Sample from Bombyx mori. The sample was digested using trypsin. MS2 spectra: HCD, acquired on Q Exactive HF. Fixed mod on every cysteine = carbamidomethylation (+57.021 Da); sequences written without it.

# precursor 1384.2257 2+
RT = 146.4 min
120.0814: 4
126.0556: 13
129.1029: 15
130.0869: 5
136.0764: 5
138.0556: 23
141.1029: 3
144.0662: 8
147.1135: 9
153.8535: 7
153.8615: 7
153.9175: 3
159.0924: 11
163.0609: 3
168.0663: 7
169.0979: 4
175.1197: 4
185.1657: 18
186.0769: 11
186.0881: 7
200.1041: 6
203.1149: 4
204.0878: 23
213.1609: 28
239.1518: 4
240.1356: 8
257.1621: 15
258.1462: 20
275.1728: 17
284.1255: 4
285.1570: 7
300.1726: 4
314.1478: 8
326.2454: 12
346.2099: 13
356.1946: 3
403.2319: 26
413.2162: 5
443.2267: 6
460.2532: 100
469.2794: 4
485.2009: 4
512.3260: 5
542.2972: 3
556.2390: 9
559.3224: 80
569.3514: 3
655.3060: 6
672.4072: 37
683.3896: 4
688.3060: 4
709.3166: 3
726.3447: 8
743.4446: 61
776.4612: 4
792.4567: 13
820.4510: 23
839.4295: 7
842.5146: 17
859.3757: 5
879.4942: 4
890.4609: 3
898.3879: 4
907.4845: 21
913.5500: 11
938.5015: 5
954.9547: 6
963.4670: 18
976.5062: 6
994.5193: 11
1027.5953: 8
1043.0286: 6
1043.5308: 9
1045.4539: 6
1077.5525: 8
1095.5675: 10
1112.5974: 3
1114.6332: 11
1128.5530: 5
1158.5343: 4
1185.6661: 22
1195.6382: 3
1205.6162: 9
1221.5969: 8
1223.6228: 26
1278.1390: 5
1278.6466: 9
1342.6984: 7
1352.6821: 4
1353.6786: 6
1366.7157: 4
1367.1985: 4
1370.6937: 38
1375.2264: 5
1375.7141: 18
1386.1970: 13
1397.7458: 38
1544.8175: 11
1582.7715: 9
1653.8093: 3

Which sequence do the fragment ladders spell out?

A precursor at m/z 1384.2257 with charge 2+ means a neutral mass of 2766.437 Da.

y ions, from the C-terminus, starting at water plus a proton (19.018):
y1 147.1135: +128.0957 = K
y2 275.1728: +128.0593 = Q
y3 346.2099: +71.0371 = A
y4 403.2319: +57.0220 = G
y5 460.2532: +57.0213 = G
y6 559.3224: +99.0692 = V
y7 672.4072: +113.0848 = L/I
y8 743.4446: +71.0374 = A
y9 842.5146: +99.0700 = V
y10 913.5500: +71.0354 = A
y11 1027.5953: +114.0453 = N
y12 1114.6332: +87.0379 = S
y13 1185.6661: +71.0329 = A
y15 1397.7458: +212.0797 = tentatively D + P, order unknown
y16 1544.8175: +147.0717 = F
Going from the last y ion to the whole peptide (MH+): 1222.63 = an unresolved gap

b series from the N-terminal end, starting value H+ (1.007):
b2 213.1609: +212.1536 = tentatively L/I + V, order unknown
b3 326.2454: +113.0845 = L/I
b4 512.3260: +186.0806 = W
b5 569.3514: +57.0254 = G
b6 683.3896: +114.0382 = N
b7 820.4510: +137.0614 = H
b8 907.4845: +87.0335 = S
b9 994.5193: +87.0348 = S
b10 1095.5675: +101.0482 = T
b11 1223.6228: +128.0553 = Q
b12 1370.6937: +147.0709 = F
b14 1582.7715: +212.0778 = tentatively D + P, order unknown
b15 1653.8093: +71.0378 = A

What the steps support is (212.1536 Da)LWGNHSSTQF(212.0778 Da)ASNAVALVGGAQK; they leave the rest open. Mass does not tell L from I, so L stands for either.

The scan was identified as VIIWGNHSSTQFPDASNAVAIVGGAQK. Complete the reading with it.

VI accounts for the 212.1536 gap (calc. 212.152).
PD accounts for the 212.0778 gap (calc. 212.080).
The peptide's calculated mass is 2766.409 Da.

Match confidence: 99%
Explained peaks:
imm(F): 120.0814
y1-H2O: 129.1029
y1-NH3: 130.0869
y1: 147.1135
imm(W): 159.0924
a2: 185.1657
int. NA: 186.0881
int. AQ: 200.1041
b2: 213.1609
y2-H2O: 257.1621
y2-NH3: 258.1462
y2: 275.1728
int. PDA: 284.1255
int. NAV: 285.1570
int. IW: 300.1726
int. GGAQ: 314.1478
b3: 326.2454
y3: 346.2099
int. NAVA: 356.1946
y4: 403.2319
y5-NH3: 443.2267
y5: 460.2532
int. PDASN: 485.2009
b4: 512.3260
y6-NH3: 542.2972
int. PDASNA: 556.2390
y6: 559.3224
b5: 569.3514
y7: 672.4072
b6: 683.3896
y8: 743.4446
a7: 792.4567
b7: 820.4510
y9: 842.5146
a8: 879.4942
b8-NH3: 890.4609
b8: 907.4845
y10: 913.5500
b18-NH3²⁺: 954.9547
b18²⁺: 963.4670
b9-H2O: 976.5062
b9: 994.5193
y11: 1027.5953
y21²⁺: 1043.0286
y21²⁺ M+1: 1043.5308
b10-H2O: 1077.5525
b10: 1095.5675
y12: 1114.6332
y23²⁺: 1128.5530
y13: 1185.6661
b11-H2O: 1205.6162
y24²⁺: 1221.5969
b11: 1223.6228
y25²⁺: 1278.1390
y25²⁺ M+1: 1278.6466
a12: 1342.6984
b12-H2O: 1352.6821
b12: 1370.6937
precursor-NH3²⁺: 1375.7141
y15: 1397.7458
y16: 1544.8175
b14: 1582.7715
b15: 1653.8093